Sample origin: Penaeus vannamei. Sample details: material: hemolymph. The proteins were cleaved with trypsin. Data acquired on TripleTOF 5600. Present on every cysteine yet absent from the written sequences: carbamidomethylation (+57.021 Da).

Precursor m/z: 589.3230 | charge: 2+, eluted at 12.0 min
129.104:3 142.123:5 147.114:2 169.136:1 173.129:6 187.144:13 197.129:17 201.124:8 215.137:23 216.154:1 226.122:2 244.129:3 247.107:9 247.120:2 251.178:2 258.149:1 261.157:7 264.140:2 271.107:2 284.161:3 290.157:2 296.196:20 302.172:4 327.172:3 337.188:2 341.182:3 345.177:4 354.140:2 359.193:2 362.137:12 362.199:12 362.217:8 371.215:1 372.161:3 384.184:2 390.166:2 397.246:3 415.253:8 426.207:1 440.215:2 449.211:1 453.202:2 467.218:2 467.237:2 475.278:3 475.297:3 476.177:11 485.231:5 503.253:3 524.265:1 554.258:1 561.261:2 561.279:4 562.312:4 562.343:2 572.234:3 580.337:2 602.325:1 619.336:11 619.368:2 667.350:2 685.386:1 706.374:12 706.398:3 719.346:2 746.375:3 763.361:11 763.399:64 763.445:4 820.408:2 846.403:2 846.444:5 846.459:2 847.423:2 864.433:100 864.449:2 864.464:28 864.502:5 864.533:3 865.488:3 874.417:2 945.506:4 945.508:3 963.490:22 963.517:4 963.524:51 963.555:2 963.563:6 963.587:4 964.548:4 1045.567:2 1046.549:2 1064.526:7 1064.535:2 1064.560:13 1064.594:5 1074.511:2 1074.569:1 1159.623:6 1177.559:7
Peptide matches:
1) ITVTGSGSITNK, 0.99
Modifications: none
Formula: C49H88N14O19
Calculated mass: 1176.6350 Da
Precursor error: -3.0 ppm
Explained intensity: 37%
Backbone bonds with an ion: 11 of 11
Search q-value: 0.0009
From protein: Beta-1,3-glucan-binding protein (P81182)
Protein positions: 299-310
Protein's organism: Penaeus vannamei
Measured neutral mass: 1176.631 Da
Residues the ladder does not order: none
Annotation: y1 (147.114), y2 (261.157), y3 (362.199), y4 (475.278), y5 (562.312), y6 (619.336), y7 (706.374), y8 (763.399), y9 (864.449), y10 (963.517), y11 (1064.560), b2 (215.137), b4 (415.253), y2-NH3 (244.129), y3-NH3 (345.177), y6-NH3 (602.325), y8-NH3 (746.375), y9-H2O (846.444), y9-NH3 (847.423), y10-H2O (945.506), y11-H2O (1046.549), y11-NH3^2 (524.265), b2-H2O (197.129), b3-H2O (296.196), b4-H2O (397.246), a2 (187.144), TVT-H2O internal (284.161), TVT internal (302.172), TVTG internal (359.193)